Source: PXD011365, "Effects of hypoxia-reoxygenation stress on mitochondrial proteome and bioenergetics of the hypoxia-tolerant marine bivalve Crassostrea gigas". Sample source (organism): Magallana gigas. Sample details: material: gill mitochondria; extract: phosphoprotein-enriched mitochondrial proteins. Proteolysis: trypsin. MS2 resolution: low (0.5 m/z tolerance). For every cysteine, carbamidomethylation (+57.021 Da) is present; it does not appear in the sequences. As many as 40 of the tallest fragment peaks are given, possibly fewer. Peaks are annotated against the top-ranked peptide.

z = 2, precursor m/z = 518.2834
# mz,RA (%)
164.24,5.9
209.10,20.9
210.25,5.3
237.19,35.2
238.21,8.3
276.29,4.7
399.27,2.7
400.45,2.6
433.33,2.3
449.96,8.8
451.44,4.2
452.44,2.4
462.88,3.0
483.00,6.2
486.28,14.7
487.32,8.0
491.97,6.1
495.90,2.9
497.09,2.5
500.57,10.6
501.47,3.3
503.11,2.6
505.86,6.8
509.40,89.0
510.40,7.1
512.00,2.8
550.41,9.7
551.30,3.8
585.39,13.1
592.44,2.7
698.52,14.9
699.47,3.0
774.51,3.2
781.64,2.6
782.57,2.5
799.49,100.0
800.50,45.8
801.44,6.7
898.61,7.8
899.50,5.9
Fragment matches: 209.10 -> a2, 237.19 -> b2, 399.27 -> y3, 433.33 -> b4-18, 449.96 -> y8^2, 451.44 -> b4, 486.28 -> y4, 509.40 -> parent-18^2, 550.41 -> b5, 551.30 -> b5 isotope, 585.39 -> y5, 698.52 -> y6, 699.47 -> y6 isotope, 774.51 -> b7, 781.64 -> y7-18, 799.49 -> y7, 800.50 -> y7 isotope, 898.61 -> y8
Possible peptides: {"HVTLVSHSR": "highly likely, 90%"}
Molecular formula: C44H74N16O13; Calculated monoisotopic mass: 1034.5621 Da; Intensity explained: 78%; Bonds covered: 7 of 8; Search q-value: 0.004; Neutral mass: 1034.552 Da; Order not shown by the fragments: S8-R9